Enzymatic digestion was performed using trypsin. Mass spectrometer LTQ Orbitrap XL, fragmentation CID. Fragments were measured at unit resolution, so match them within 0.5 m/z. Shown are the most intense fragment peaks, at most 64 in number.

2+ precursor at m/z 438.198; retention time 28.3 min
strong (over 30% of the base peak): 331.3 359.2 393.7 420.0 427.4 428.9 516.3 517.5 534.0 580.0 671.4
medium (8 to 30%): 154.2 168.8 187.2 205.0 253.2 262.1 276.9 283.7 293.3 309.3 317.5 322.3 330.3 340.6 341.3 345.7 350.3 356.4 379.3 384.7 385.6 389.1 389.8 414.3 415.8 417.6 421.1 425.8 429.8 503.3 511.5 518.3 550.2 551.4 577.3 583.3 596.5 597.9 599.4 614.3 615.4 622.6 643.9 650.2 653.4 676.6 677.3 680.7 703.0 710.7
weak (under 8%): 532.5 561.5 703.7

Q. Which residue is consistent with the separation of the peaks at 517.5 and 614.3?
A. Between the peaks lies a gap of 96.8, matching proline (P), for which the residue mass is 97.1.

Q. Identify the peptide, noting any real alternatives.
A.
1. NFPPSQDA, probability 90%

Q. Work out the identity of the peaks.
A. 671.4 -> b6, 428.9 -> p-H2O^2+, 517.5 -> y5, 420.0 -> y4, 331.3 -> a3, 359.2 -> b3, 614.3 -> y6, 205.0 -> y2, 421.1 -> y4 isotope, 262.1 -> b2, 653.4 -> b6-H2O, 341.3 -> b3-H2O, 518.3 -> y5 isotope

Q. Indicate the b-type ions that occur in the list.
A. b2, b3 and b6.

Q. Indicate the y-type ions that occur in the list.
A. y2, y4, y5 and y6.

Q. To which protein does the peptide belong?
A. Immunoglobulin alpha-2 heavy chain (P0DOX2), residues 167 to 174 (other genes whose proteins hold it: 2).

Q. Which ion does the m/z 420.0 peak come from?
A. mz=420.0; ion=y4; description=the last 4 residues (SQDA), charge 1+